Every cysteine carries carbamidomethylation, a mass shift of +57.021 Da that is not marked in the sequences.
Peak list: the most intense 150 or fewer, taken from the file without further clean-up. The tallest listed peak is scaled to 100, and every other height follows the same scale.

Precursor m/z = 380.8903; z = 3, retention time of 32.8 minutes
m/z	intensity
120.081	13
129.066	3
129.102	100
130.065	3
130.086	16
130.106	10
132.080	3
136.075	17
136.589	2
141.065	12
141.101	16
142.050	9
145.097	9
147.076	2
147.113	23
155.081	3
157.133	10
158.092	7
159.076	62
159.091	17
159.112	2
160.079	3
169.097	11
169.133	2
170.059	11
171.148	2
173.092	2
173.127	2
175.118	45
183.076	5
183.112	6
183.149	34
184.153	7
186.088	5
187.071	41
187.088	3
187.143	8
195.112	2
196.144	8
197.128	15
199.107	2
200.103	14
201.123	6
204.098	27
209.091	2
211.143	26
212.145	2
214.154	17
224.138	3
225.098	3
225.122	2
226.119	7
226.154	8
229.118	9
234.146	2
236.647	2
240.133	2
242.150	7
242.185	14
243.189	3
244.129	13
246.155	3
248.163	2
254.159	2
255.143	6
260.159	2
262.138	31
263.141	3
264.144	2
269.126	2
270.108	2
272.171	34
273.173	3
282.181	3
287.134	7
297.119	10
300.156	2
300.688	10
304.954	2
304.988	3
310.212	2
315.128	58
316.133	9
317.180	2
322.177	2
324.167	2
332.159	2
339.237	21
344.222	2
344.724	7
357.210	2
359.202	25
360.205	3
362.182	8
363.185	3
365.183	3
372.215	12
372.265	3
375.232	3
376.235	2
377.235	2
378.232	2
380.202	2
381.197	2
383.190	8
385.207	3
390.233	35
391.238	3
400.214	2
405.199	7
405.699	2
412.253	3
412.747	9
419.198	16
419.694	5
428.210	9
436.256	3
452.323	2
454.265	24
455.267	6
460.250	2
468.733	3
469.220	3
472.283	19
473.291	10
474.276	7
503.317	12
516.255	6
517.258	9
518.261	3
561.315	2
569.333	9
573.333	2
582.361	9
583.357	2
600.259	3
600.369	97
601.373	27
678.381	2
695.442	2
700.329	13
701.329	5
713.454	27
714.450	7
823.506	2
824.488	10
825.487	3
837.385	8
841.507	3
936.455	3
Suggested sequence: IN(deam)AQLPLKDK
P(correct): 0.98
PTMs: deamidation on N2
Chemical formula: C51H89N13O16
Precursor mass error: -5.2 ppm
Bonds covered: 8 of 9
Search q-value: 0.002
Taxon: Mus musculus
Precursor neutral mass: 1139.649 Da
Peaks accounted for:
y1 147.113
y2 262.138
y3 390.233
y4 503.317
y5 600.369
y5++ 300.688
y6 713.454
y7 841.507
b2 229.118
b3 300.156
b4 428.210
y1-H2O 129.102
y1-NH3 130.086
y2-H2O 244.129
y5-H2O 582.361
y6-H2O 695.442
y7-H2O 823.506
y7-NH3 824.488
y7-H2O++ 412.253
y7-NH3++ 412.747
a2 201.123
a4 400.214
int(N(deam)AQ) 315.128
int(PLK) 339.237
int(LKD) 357.210
int(LPLK) 452.323
int(PLKD) 454.265
y1-H2O isotope 130.106
y2 isotope 263.141
int(N(deam)AQ) isotope 316.133
y3 isotope 391.238
int(PLKD) isotope 455.267
y5 isotope 601.373
y6 isotope 714.450
y7-NH3 isotope 825.487

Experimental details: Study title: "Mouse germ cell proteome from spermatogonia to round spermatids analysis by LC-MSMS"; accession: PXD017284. Species: Mus musculus. Experimental condition: material: male germ cells; fraction: fraction 2. Digest: trypsin. Acquired on Q Exactive HF with HCD.